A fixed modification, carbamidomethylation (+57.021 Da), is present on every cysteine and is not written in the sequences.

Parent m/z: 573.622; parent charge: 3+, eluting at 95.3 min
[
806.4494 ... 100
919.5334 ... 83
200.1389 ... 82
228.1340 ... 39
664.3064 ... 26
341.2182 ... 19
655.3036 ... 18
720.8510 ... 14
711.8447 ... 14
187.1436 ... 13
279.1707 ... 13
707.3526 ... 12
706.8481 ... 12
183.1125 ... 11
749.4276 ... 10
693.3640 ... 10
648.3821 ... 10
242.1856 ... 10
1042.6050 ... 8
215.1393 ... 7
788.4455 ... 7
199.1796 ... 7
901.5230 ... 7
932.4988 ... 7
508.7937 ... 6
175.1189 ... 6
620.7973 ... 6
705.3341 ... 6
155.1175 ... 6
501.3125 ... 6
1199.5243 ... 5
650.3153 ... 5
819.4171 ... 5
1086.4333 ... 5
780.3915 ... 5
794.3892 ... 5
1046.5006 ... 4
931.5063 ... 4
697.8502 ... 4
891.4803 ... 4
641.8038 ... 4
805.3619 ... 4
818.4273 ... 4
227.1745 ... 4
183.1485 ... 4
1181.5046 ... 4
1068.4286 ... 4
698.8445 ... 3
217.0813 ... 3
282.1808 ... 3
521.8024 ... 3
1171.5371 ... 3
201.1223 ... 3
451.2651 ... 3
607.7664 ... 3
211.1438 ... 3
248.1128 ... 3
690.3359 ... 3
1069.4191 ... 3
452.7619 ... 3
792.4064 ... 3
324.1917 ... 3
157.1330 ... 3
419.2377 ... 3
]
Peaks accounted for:
279.1707: y2+ +FL
242.1856: b2+ +LK
690.3359: b6+
805.3619: b7+ +D
1046.5006: b9+ +LQ
620.7973: b11++ +HG
664.3064: b12++ +S
720.8510: b13++ +L
794.3892: b14++ +F
282.1808: b3-NH3+
655.3036: b12-H2O++
711.8447: b13-H2O++
What it could be:
1. LKGEMMDLQHGSLFL [high, 99%]
Calculated mass: 1717.8531 Da; Intensity explained: 17%; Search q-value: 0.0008; Termini: one end was not made by the enzyme; Residues whose order the peaks leave open: L1-K2, G3-M6, L8-Q9, H10-G11

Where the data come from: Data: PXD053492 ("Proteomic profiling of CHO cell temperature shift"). The sample is from Cricetulus griseus. The sample: strain: CHO-K1 (monoclonal antibody producing); material: cells; medium: SFM-II; treatment: temperature shift to 31 °C. Peptides were produced with trypsin as the protease. Acquisition details: instrument Orbitrap Eclipse, fragmentation HCD.